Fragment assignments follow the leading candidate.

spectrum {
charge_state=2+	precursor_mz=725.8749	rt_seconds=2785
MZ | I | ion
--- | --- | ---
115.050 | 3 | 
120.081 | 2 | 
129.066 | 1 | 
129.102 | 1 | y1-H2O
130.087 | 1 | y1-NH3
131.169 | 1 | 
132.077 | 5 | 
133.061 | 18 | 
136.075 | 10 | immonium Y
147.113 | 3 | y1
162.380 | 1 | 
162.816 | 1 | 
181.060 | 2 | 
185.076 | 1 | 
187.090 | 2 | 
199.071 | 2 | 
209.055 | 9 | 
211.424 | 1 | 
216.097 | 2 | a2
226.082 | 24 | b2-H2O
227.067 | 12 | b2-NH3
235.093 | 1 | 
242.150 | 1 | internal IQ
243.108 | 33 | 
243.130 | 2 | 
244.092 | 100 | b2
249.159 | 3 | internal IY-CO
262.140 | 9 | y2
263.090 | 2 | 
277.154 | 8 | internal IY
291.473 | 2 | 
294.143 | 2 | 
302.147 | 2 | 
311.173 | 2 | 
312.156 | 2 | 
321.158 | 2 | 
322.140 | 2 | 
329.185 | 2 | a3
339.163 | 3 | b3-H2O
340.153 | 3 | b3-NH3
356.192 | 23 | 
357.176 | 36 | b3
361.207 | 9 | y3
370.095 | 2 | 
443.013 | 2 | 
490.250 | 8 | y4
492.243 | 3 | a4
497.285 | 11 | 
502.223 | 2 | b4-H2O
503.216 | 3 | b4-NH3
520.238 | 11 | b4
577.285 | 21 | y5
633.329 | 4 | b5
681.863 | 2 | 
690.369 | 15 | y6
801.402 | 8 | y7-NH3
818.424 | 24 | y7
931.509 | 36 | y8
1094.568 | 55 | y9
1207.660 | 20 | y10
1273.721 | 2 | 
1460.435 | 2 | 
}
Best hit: NQ(+0.98)IYIQLSEVDK [0.70] / N(+0.98)QIYIQLSEVDK [0.30]
Neutral mass: 1449.735 Da

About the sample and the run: The sample was taken from Homo sapiens. Proteins were proteolysed with trypsin. Fragmentation was carried out by HCD.